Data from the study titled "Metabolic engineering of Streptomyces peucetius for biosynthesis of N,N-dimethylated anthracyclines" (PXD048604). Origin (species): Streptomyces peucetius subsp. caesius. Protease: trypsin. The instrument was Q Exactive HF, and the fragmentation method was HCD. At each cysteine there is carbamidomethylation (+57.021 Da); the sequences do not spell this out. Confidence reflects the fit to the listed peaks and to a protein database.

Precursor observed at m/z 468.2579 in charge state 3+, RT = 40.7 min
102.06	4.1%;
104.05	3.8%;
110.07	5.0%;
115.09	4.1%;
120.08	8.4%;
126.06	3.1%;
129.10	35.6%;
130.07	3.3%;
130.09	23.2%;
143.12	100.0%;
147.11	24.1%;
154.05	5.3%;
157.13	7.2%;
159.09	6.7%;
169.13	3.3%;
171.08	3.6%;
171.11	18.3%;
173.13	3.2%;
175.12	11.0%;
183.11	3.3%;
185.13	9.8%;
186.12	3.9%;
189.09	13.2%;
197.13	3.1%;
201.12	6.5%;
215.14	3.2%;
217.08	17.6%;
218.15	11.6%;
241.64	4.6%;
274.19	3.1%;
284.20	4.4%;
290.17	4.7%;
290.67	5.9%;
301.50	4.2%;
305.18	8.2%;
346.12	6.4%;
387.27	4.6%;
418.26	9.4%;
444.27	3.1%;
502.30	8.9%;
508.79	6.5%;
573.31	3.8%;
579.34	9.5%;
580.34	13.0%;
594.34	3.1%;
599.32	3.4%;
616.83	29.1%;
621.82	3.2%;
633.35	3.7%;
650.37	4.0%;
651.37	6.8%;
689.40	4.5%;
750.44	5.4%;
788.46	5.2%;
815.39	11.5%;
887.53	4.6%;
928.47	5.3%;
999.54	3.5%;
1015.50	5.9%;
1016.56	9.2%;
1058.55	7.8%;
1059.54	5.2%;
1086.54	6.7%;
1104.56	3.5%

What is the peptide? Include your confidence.
GLSEEVVRDISAK
Estimated confidence: near certain

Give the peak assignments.
- E immonium, 102.06
- y1-H2O, 129.10
- y1-NH3, 130.09
- a2, 143.12
- y1, 147.11
- b2, 171.11
- SE-CO internal, 189.09
- y2-NH3, 201.12
- SE internal, 217.08
- y2, 218.15
- y3, 305.18
- SEE internal, 346.12
- y4, 418.26
- y8^2+, 444.27
- y9^2+, 508.79
- y10^2+, 573.31
- y11^2+, 616.83
- y6, 689.40
- y7, 788.46
- y8, 887.53
- y9-NH3, 999.54
- y9, 1016.56

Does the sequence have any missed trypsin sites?
Missed sites: 1, after R8.

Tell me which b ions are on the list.
b2.

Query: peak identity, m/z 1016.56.
That's y9 at m/z 1016.56, in other words the last 9 residues (EVVRDISAK), charge 1+.